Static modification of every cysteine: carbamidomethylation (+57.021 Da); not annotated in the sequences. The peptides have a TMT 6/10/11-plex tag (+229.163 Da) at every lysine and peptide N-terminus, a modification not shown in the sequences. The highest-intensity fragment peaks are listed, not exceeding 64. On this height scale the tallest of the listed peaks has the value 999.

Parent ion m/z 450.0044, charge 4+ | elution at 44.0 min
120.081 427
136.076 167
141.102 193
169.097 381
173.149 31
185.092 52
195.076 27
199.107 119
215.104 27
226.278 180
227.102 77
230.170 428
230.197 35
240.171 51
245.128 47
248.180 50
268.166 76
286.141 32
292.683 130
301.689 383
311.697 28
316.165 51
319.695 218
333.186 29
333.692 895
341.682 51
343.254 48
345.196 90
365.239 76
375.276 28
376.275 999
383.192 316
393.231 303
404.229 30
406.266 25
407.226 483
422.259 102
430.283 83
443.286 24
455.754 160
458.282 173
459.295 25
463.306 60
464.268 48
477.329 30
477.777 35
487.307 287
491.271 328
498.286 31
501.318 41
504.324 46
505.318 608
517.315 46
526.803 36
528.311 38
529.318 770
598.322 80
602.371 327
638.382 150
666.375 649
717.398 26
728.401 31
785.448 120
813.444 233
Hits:
- DLAHFPAVDPEK (99%)
Calculated monoisotopic mass: 1795.9874 Da; Mass error: +0.6 ppm; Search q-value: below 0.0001
Fragment ions:
120.08  immonium F
141.10  int PA-CO
169.10  int PA
199.11  int PE-CO
215.10  int VD
227.10  int PE
230.17  cleaved tag
245.13  int FP
268.17  int PAV
286.14  int AVD
292.68  y3-H2O++
301.69  y3++
316.17  int FPA
333.69  b4++
345.20  b1
376.28  y1
383.19  int PAVD
407.23  b5++
430.28  a2
455.75  b6++
458.28  b2
487.31  y2-H2O
491.27  b7++
501.32  a3
505.32  y2
529.32  b3
598.32  b9++
602.37  y3
638.38  a4
666.38  b4
717.40  y4
785.45  a5
813.44  b5

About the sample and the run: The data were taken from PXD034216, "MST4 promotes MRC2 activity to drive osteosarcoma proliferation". Derived from Homo sapiens. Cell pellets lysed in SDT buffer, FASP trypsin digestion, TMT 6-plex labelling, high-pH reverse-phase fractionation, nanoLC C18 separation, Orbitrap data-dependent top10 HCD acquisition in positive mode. Conditions of this sample: strain: SaOS-2; material: osteosarcoma cells; tmt mix: MST4 overexpression and empty vector control, three replicates each. The protein sample was treated with trypsin for digestion. Note that the data were acquired on Orbitrap Fusion with HCD fragmentation.